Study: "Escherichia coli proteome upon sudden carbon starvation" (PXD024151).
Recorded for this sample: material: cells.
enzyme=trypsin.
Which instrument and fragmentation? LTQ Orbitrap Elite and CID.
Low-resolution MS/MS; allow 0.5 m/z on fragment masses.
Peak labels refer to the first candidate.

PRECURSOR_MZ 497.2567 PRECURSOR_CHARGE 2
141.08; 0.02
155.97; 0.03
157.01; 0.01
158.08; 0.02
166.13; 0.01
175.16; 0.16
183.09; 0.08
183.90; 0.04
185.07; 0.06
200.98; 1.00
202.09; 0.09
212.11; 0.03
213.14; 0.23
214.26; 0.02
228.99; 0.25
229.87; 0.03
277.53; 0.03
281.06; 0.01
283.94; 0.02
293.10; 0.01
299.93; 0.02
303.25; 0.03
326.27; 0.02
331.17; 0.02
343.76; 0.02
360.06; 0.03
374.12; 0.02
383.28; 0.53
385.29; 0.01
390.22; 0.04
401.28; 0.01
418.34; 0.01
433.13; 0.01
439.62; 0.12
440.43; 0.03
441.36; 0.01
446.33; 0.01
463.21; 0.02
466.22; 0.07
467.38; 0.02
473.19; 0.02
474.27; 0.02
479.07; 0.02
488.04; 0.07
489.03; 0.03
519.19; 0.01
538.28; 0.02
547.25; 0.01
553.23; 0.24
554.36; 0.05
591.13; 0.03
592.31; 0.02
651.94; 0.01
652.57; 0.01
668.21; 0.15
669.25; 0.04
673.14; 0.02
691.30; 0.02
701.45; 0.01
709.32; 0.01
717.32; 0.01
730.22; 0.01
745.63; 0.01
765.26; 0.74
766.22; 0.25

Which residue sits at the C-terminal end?
Arginine (R).

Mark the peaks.
158.08 (y1-NH3) | 175.16 (y1) | 200.98 (a2) | 228.99 (b2) | 303.25 (y2) | 383.28 (y6^2+) | 439.62 (y7^2+) | 466.22 (y3) | 467.38 (y3 iso1) | 553.23 (y4) | 554.36 (y4 iso1) | 668.21 (y5) | 669.25 (y5 iso1) | 673.14 (b6-H2O) | 765.26 (y6) | 766.22 (y6 iso1)

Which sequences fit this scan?
- DLPDSYKR (0.99)

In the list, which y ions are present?
y1, y2, y3, y4, y5, y6 and y7.